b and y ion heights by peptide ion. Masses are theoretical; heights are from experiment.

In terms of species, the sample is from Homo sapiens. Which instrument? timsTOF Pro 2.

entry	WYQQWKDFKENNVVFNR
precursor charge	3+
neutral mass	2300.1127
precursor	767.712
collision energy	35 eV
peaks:
> 289.162(0.725) (y2)
> 317.687(0.534) (y5++)
> 350.150(0.466) (b2)
> 436.230(0.344) (y3)
> 478.208(0.458) (b3)
> 535.299(1.000) (y4)
> 606.267(0.389) (b4)
> 633.833(0.710) (y10++)
> 634.367(0.534) (y5)
> 655.819(0.450) (b9++)
> 691.347(0.573) (y11++)
> 720.341(0.687) (b10++)
> 748.410(0.420) (y6)
> 755.394(0.450) (y12++)
> 777.362(0.710) (b11++)
> 792.346(0.611) (b5)
> 834.384(0.557) (b12++)
> 848.434(0.695) (y13++)
> 862.453(0.405) (y7)
> 883.918(0.351) (b13++)
> 912.463(0.504) (y14++)
> 933.452(0.427) (b14++)
> 976.492(0.527) (y15++)
> 991.496(0.191) (y8)
> 1035.468(0.237) (b7)
> 1058.024(0.374) (y16++)
> 1182.537(0.321) (b8)
> 1381.686(0.458) (y11)
> 1439.674(0.206) (b10)
> 1509.781(0.359) (y12)
//

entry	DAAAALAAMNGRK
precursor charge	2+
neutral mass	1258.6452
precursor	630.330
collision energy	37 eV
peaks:
> 258.108(0.590) (b3)
> 329.146(0.566) (b4)
> 360.235(0.295) (y3)
> 400.183(0.578) (b5)
> 474.278(0.313) (y4)
> 513.267(0.506) (b6)
> 584.304(0.518) (b7)
> 605.319(0.416) (y5)
> 676.356(0.524) (y6)
> 747.393(1.000) (y7)
> 860.477(0.584) (y8)
> 931.514(0.512) (y9)
> 1002.551(0.253) (y10)
> 1073.588(0.434) (y11)
//

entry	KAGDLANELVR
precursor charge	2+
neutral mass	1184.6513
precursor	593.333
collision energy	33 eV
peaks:
> 372.188(0.602) (b4)
> 485.272(0.908) (b5)
> 556.309(0.612) (b6)
> 630.357(0.490) (y5)
> 701.394(0.847) (y6)
> 799.394(0.541) (b8)
> 814.478(0.765) (y7)
> 912.479(0.888) (b9)
> 929.505(0.551) (y8)
> 986.527(1.000) (y9)
> 1057.564(0.592) (y10)
//

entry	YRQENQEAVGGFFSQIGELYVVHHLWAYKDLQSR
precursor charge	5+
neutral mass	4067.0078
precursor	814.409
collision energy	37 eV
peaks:
> 346.162(0.758) (b5++)
> 410.191(0.669) (b6++)
> 448.230(0.661) (b3)
> 510.231(0.645) (b8++)
> 559.765(0.943) (b9++)
> 577.273(0.436) (b4)
> 588.276(0.436) (b10++)
> 691.316(0.564) (b5)
> 746.416(0.621) (y6)
> 777.402(1.000) (y12++)
> 819.374(0.073) (b6)
> 826.936(0.742) (y13++)
> 948.417(0.492) (b7)
> 956.453(0.153) (b17++)
> 958.002(0.395) (y15++)
> 980.516(0.484) (y8)
> 1014.544(0.419) (y16++)
> 1019.454(0.452) (b8)
> 1107.576(0.524) (y18++)
> 1118.522(0.363) (b9)
> 1164.118(0.484) (y19++)
> 1166.595(0.363) (y9)
> 1175.544(0.452) (b10)
> 1232.565(0.185) (b11)
> 1271.664(0.476) (y21++)
> 1345.198(0.782) (y22++)
//